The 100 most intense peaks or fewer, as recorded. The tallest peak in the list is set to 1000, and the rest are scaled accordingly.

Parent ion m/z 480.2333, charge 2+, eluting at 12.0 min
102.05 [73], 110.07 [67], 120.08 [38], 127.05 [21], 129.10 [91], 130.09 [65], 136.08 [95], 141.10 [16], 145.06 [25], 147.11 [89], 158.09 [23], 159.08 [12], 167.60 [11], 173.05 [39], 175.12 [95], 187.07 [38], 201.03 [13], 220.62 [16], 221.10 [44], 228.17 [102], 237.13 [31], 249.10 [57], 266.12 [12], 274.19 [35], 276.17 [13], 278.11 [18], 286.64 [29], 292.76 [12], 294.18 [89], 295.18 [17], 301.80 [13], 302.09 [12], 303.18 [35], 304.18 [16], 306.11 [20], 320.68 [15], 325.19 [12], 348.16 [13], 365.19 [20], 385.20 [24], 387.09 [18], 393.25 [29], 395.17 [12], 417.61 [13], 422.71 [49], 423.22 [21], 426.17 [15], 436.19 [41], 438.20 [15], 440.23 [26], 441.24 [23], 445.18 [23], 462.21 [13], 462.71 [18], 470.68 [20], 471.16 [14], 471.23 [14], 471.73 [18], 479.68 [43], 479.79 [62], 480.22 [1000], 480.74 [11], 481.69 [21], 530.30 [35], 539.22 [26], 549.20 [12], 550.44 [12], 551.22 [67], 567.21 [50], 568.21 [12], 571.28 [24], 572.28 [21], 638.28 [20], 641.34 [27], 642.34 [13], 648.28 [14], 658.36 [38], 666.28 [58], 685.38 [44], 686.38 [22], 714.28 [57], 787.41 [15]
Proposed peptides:
1. DGEQHVFK - almost certain, 99%
Mods: none; Chemical formula: C42H62N12O14; Calculated monoisotopic mass: 958.4508 Da; Share of listed intensity explained: 30%; Bond coverage: 7 of 7; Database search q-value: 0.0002; From protein: Complement factor B (CFB, A0A3Q2IDD2); Location: 447-454; Measured neutral mass: 958.452 Da; Residues the ladder does not order: none
Ions assigned: 129.10: y1-H2O, 294.18: y2, 147.11: y1, 102.05: immonium E, 110.07: immonium H, 130.09: y1-NH3, 666.28: b6, 567.21: b5, 422.71: y7++, 173.05: b2, 658.36: y5, 120.08: immonium F, 530.30: y4, 393.25: y3, 641.34: y5-NH3, 539.22: a5, 145.06: a2, 385.20: y6-H2O++, 423.22: y7++ isotope, 365.19: int. QHV, 638.28: a6, 295.18: y2 isotope, 787.41: y6, 471.23: prec-H2O++, 276.17: y2-H2O, 642.34: y5-NH3 isotope, 302.09: b3, 549.20: b5-H2O, 568.21: b5 isotope

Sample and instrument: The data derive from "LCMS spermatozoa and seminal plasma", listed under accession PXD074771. Source species: Equus caballus. Conditions of this sample: material: seminal plasma. The proteins were cleaved with trypsin. These are HCD spectra acquired on Q Exactive HF.